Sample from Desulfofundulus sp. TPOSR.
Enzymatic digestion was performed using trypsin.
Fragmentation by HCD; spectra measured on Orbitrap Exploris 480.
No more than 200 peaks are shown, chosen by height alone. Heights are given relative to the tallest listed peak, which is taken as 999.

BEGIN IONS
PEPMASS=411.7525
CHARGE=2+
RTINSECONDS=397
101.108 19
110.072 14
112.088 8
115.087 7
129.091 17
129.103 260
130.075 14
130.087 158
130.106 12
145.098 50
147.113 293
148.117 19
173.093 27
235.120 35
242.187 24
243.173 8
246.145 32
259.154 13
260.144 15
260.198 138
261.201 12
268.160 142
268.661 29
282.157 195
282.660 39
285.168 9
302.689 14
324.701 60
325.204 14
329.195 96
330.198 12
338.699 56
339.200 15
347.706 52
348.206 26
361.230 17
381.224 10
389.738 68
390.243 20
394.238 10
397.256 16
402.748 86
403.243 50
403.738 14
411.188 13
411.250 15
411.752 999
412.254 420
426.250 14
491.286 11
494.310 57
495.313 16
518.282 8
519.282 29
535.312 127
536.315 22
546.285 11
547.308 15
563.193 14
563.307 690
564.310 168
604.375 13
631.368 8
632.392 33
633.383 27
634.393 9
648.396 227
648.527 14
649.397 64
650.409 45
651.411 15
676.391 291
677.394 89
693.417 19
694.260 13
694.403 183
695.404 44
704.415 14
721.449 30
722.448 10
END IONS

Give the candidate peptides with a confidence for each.
TARPHLK - high, 99%

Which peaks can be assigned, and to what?
- 101.108: K immonium
- 110.072: H immonium
- 112.088: R-NH3 immonium
- 129.103: y1-H2O
- 130.087: y1-NH3
- 130.106: y1-H2O iso1
- 145.098: a2
- 147.113: y1
- 148.117: y1 iso1
- 173.093: b2
- 235.120: int(PH)
- 242.187: y2-H2O
- 243.173: y2-NH3
- 260.198: y2
- 261.201: y2 iso1
- 282.157: b5++
- 282.660: b5++ iso1
- 329.195: b3
- 330.198: b3 iso1
- 338.699: b6++
- 339.200: b6++ iso1
- 348.206: int(PHL)
- 361.230: y6++
- 397.256: y3
- 402.748: precursor-H2O++
- 403.243: precursor-NH3++
- 411.752: precursor++
- 412.254: precursor++ iso1
- 426.250: b4
- 494.310: y4
- 495.313: y4 iso1
- 535.312: a5
- 536.315: a5 iso1
- 546.285: b5-NH3
- 563.307: b5
- 564.310: b5 iso1
- 633.383: y5-NH3
- 648.396: a6
- 649.397: a6 iso1
- 650.409: y5
- 651.411: y5 iso1
- 676.391: b6
- 677.394: b6 iso1
- 721.449: y6
- 722.448: y6 iso1

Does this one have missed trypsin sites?
None were missed.

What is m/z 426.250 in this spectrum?
The annotation at m/z 426.250 is b4, which stands for the first 4 residues (TARP), charge 1+.

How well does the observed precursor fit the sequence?
Expected m/z 411.7509; deviation +4.0 ppm.